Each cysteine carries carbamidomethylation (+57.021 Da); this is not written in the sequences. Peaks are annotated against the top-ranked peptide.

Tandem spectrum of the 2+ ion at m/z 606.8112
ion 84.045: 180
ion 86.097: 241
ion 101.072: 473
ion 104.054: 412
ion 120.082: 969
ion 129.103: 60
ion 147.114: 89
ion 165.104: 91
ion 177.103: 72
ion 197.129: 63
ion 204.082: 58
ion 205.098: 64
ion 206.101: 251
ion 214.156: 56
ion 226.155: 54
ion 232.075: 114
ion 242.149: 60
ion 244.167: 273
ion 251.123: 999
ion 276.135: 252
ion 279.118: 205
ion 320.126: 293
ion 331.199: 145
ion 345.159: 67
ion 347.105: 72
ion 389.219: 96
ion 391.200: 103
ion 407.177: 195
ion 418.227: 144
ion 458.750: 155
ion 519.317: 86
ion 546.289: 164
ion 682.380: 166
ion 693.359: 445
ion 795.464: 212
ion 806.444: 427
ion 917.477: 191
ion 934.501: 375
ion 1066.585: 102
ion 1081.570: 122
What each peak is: imm. Q-NH3 at 84.045; imm. L/I at 86.097; imm. Q at 101.072; imm. M at 104.054; imm. F at 120.082; y1-H2O at 129.103; y1 at 147.114; internal QL-CO at 214.156; y2-H2O at 226.155; internal QL at 242.149; y2 at 244.167; a2 at 251.123; internal FQ at 276.135; b2 at 279.118; y3 at 331.199; internal FQL at 389.219; b3 at 407.177; y4 at 418.227; y8-H2O++ at 458.750; y5 at 546.289; y6 at 693.359; y7 at 806.444; y8-NH3 at 917.477; y8 at 934.501; y9 at 1081.570
Peptide matches:
1) MFQLFQSSPK - 99%
Calculated monoisotopic mass: 1211.6009 Da
Precursor mass error: +5.7 ppm
Protein: Transferrin (TF, F6PKE1)
Position in protein: 595-604
Species: Equus caballus

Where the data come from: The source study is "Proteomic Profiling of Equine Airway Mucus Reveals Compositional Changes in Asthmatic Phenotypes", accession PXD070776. The sample derives from Equus caballus. Enzymatic digestion was performed using trypsin. Instrument: Q Exactive HF (fragmentation by HCD).